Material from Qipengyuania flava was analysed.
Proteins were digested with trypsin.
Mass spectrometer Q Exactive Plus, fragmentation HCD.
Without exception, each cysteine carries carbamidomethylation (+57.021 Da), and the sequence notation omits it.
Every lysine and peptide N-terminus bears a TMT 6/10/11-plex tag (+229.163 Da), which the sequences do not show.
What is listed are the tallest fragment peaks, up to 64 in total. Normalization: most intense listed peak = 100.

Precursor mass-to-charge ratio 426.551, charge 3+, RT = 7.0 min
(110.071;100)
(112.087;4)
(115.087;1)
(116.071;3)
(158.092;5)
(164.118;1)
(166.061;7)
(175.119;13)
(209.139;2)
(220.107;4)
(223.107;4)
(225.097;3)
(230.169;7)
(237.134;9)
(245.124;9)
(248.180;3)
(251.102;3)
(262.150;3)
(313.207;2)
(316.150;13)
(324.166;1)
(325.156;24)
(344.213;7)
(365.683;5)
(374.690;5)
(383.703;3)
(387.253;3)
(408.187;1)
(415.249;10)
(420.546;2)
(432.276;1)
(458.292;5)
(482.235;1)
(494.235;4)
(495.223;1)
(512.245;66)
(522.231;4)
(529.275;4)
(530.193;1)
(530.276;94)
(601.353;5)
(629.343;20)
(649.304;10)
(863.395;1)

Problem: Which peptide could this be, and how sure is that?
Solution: {"NADVHSYSR": "near certain, 99%"}

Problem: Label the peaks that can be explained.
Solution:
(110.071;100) immonium H
(112.087;4) immonium R-NH3
(115.087;1) ?
(116.071;3) ?
(158.092;5) y_1-NH3
(164.118;1) ?
(166.061;7) ?
(175.119;13) y_1
(209.139;2) int. VH-CO
(220.107;4) ?
(223.107;4) int. SY-CO
(225.097;3) int. HS
(230.169;7) cleaved tag
(237.134;9) int. VH
(245.124;9) y_2-NH3
(248.180;3) ?
(251.102;3) int. SY
(262.150;3) y_2
(313.207;2) ?
(316.150;13) y_5-H2O²⁺
(324.166;1) int. VHS
(325.156;24) y_5²⁺
(344.213;7) b_1
(365.683;5) y_6-H2O²⁺
(374.690;5) y_6²⁺
(383.703;3) b_5²⁺
(387.253;3) a_2
(408.187;1) y_3-NH3
(415.249;10) b_2
(420.546;2) precursor-H2O³⁺
(432.276;1) ?
(458.292;5) ?
(482.235;1) ?
(494.235;4) y_4-H2O
(495.223;1) y_4-NH3
(512.245;66) y_4
(522.231;4) ?
(529.275;4) ?
(530.193;1) ?
(530.276;94) b_3
(601.353;5) a_4
(629.343;20) b_4
(649.304;10) y_5
(863.395;1) y_7

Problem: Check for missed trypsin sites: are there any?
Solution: None present.

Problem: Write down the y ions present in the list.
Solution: y1, y2, y4, y5, y6 and y7.